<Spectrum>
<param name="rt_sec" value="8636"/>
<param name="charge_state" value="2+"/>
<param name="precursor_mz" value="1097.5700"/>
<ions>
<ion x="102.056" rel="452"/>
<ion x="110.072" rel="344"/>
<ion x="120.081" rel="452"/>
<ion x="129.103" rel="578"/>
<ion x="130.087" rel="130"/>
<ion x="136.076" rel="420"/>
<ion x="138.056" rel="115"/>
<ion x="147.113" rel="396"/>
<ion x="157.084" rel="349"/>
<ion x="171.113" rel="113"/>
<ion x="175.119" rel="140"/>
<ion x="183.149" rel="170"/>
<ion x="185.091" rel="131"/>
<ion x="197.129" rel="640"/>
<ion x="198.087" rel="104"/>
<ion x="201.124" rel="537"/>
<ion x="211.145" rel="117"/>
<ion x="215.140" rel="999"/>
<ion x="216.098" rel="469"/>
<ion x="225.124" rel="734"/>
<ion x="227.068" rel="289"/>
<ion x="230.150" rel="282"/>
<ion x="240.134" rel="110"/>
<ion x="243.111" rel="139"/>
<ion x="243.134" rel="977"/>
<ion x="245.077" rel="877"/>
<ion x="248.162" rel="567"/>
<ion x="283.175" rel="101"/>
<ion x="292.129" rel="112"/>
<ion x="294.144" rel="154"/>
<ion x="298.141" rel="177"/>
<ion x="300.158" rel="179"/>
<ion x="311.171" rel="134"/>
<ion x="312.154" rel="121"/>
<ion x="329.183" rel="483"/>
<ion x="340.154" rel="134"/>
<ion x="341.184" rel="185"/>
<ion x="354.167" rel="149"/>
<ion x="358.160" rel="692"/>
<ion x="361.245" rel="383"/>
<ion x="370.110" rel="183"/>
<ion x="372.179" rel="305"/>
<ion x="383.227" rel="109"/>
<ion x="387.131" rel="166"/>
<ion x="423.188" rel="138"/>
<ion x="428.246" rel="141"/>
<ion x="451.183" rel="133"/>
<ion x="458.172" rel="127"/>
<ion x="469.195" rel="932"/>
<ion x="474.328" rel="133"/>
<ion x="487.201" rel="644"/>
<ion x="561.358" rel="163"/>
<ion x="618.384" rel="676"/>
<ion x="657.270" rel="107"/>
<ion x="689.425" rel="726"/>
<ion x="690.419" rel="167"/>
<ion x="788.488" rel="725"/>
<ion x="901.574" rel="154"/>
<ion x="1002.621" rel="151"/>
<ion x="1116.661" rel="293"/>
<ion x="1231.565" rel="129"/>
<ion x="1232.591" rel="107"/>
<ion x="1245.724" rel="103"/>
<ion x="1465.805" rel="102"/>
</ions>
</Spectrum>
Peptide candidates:
#1 ELEDLEGYQNTIVAGSLITK via the M+1 peak: highly likely
#2 ELEDLEGYQ[+0.9840]NTIVAGSLITK: less likely
Modifications: none | Intensity explained: 75% | Bond coverage: 14 of 19 | Protein match: Pre-mRNA-processing factor 40 homolog A (PRPF40A, O75400) | Protein positions: 214-233 | Residues whose order the peaks leave open: E1-L2, L5-Q9
Annotated peaks, taking the likeliest candidate:
m/z 102.056: a1
m/z 129.103: y1-H2O
m/z 130.087: y1-NH3
m/z 136.076: imm Y
m/z 147.113: y1
m/z 171.113: internal-VA
m/z 198.087: internal-NT-H2O
m/z 201.124: internal-SL
m/z 215.140: a2
m/z 216.098: internal-NT
m/z 225.124: b2-H2O
m/z 227.068: internal-ED-H2O
m/z 230.150: y2-H2O
m/z 243.111: internal-QN
m/z 243.134: b2
m/z 245.077: internal-ED
m/z 248.162: y2
m/z 292.129: internal-YQ
m/z 300.158: internal-LEG
m/z 311.171: internal-NTI-H2O
m/z 329.183: internal-NTI
m/z 340.154: internal-LED-H2O
m/z 354.167: b3-H2O
m/z 358.160: internal-LED
m/z 361.245: y3
m/z 372.179: b3
m/z 469.195: b4-H2O
m/z 474.328: y4
m/z 487.201: b4
m/z 561.358: y5
m/z 618.384: y6
m/z 689.425: y7
m/z 788.488: y8
m/z 901.574: y9
m/z 1002.621: y10
m/z 1116.661: y11

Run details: The sample comes from Homo sapiens. The sample: material: peripheral blood mononuclear cells; treatment: inflammatory stimulation; extract: nuclear proteins; method: Q Exactive LC-MS/MS. Enzyme: trypsin. For these spectra the fragmentation method was HCD.